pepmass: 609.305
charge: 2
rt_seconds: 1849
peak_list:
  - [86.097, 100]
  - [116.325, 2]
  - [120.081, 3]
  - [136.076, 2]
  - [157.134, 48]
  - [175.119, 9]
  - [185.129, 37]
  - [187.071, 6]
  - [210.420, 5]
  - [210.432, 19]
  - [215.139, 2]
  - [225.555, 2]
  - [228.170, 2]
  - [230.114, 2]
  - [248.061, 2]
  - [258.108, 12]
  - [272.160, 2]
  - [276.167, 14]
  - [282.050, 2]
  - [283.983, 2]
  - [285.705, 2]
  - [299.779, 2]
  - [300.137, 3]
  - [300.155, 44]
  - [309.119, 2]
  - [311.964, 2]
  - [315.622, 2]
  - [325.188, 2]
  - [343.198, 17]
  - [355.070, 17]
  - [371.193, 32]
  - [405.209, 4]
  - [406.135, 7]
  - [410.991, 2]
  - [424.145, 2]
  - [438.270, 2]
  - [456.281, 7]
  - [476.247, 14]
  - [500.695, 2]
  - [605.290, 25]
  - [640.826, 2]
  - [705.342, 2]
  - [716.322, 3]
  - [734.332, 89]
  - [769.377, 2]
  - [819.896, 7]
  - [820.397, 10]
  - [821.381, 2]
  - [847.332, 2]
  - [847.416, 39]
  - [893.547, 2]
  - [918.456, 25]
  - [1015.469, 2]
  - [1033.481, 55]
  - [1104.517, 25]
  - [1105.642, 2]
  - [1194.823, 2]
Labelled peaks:
| m/z | ion |
|---|---|
| 175.12 | y1 |
| 276.17 | y2 |
| 405.21 | y3 |
| 476.25 | y4 |
| 605.29 | y5 |
| 734.33 | y6 |
| 847.42 | y7 |
| 918.46 | y8 |
| 1033.48 | y9 |
| 1104.52 | y10 |
| 185.13 | b2 |
| 300.16 | b3 |
| 371.19 | b4 |
| 716.32 | y6-H2O |
| 1015.47 | y9-H2O |
| 157.13 | a2 |
| 272.16 | a3 |
| 343.20 | a4 |
| 187.07 | int. AD |
| 258.11 | int. ADA |
| 86.10 | immonium L/I |
Sequence: IADAIEEAETR
ID confidence: firm
Elemental formula: C50H84N14O21
Share of listed intensity explained: 82%
Cleavages seen: 10 of 10
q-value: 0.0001
Protein match: ATP synthase subunit b (atpF, P27181)
Position in protein: 60-70
Protein's organism: Synechocystis sp.
Measured neutral mass: 1216.595 Da
Order taken from the database: none

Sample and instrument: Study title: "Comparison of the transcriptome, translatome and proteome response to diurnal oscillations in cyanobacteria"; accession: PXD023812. Sampled organism(s): Synechocystis sp. PCC 6803 substr. GT-I. Conditions of this sample: strain: PCC 6803 substrain GT-I; material: cells; medium: BG-11; setting: turbidostat photobioreactor, artificial day-night light regime, 7% CO2. Protein cleavage by trypsin. Run on Q Exactive HF, fragmented with HCD.